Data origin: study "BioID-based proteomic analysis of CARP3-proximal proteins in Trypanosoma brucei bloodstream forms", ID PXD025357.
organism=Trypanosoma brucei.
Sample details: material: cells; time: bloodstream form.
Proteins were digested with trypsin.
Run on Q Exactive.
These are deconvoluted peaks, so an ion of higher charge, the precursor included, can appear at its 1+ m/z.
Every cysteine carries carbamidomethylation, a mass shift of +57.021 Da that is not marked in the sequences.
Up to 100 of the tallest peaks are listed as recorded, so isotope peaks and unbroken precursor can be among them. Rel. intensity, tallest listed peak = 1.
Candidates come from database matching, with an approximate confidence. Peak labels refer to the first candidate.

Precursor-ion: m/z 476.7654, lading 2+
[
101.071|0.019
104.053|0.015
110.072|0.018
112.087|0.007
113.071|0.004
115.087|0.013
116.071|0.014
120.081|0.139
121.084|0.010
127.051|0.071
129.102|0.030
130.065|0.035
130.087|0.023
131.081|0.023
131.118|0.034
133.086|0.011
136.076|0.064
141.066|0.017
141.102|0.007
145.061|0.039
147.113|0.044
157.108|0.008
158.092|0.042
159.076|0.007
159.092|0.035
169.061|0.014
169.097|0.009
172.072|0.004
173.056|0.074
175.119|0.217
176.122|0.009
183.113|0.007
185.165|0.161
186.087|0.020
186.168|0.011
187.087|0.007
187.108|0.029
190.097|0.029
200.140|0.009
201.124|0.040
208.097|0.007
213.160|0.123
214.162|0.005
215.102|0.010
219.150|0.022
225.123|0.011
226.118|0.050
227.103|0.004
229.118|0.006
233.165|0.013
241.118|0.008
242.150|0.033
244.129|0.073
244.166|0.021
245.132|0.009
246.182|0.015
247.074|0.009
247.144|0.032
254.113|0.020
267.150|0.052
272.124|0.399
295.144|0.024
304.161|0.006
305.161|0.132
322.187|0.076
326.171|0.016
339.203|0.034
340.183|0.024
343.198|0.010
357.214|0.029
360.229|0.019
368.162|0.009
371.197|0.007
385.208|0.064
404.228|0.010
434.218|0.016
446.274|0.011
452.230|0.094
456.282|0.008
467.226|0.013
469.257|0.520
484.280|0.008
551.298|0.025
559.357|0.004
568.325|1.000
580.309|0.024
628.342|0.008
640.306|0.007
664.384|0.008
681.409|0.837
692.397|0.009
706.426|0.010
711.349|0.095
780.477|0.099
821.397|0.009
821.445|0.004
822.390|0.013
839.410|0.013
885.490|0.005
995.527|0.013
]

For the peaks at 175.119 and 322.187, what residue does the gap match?
The gap amounts to 147.068; the matching residue is phenylalanine (F) at residue mass 147.068.

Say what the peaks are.
175.119 y1; 322.187 y2; 469.257 y3; 568.325 y4; 681.409 y5; 780.477 y6; 173.056 b2; 272.124 b3; 385.208 b4; 484.280 b5; 157.108 y1-H2O; 158.092 y1-NH3; 305.161 y2-NH3; 452.230 y3-NH3; 551.298 y4-NH3; 664.384 y5-NH3; 254.113 b3-H2O; 145.061 a2; 244.129 a3; 357.214 a4; 456.282 a5; 185.165 VL-CO internal; 187.108 DV-CO internal; 213.160 VL internal; 215.102 DV internal; 219.150 VF-CO internal; 247.144 VF internal; 267.150 FF-CO internal; 295.144 FF internal; 360.229 LVF internal; 112.087 immonium R-NH3; 120.081 immonium F; 121.084 immonium F isotope; 176.122 y1 isotope; 186.168 VL-CO internal isotope; 214.162 VL internal isotope; 245.132 a3 isotope

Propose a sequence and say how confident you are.
GDVLVFFR
Confidence in the match: 99%
Competing matches: n/a

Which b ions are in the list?
b2, b3, b4 and b5.

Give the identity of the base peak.
The ion observed at m/z 568.325 is y4. It represents the last 4 residues (VFFR), charge 1+.

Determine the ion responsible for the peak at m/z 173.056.
The peak at m/z 173.056 is b2: the first 2 residues (GD), charge 1+.

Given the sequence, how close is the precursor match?
That is an error of -1.6 ppm, since the calculated m/z is 476.7662.